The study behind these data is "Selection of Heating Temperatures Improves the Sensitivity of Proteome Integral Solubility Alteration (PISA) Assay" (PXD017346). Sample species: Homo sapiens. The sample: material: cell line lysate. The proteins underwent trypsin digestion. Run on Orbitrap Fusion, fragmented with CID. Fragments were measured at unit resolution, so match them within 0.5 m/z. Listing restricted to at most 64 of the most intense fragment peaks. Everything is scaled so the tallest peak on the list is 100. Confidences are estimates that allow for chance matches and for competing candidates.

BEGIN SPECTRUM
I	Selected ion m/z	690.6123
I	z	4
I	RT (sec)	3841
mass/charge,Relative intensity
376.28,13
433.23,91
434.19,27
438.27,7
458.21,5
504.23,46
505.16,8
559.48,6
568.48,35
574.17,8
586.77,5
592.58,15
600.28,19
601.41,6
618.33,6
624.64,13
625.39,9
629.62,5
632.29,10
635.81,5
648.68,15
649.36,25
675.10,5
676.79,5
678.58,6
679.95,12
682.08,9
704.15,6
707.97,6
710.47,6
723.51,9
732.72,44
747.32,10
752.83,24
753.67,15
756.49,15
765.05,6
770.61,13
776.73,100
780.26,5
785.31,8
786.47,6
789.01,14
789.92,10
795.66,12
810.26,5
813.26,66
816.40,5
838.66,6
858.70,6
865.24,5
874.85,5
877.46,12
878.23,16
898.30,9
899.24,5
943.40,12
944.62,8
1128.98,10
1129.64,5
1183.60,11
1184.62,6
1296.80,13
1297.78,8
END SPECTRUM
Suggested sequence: VQQMIGQIDGLISQLEMDQQAGK[TMT6plex] - high
PTMs: a TMT 6/10/11-plex tag on K23; Elemental formula: C114[13C]4H200N31[15N]O39S2; Theoretical neutral mass: 2758.4196 Da; Mass error: +0.2 ppm; Bonds covered: 12 of 22; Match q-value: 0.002; Protein: Mitochondrial proton/calcium exchanger protein (LETM1, O95202); Taxon: Homo sapiens; Observed mass: 2758.420 Da; Order taken from the database: V1-I5, G6-Q7, I8-L11, S13-Q14, D18-Q19
Ion assignments: 376.28 y1; 433.23 y2; 504.23 y3; 632.29 y4; 438.27 y6++; 568.48 y8++; 732.72 y11++; 789.01 y12++; 600.28 b5; 785.31 b7; 1183.60 b11; 592.58 b11++; 1296.80 b12; 648.68 b12++; 756.49 b14++; 813.26 b15++; 877.46 b16++; 943.40 b17++; 1128.98 b20++; 723.51 y11-H2O++; 747.32 b14-H2O++; 434.19 y2 13C; 505.16 y3 13C; 601.41 b5 13C; 1184.62 b11 13C; 1297.78 b12 13C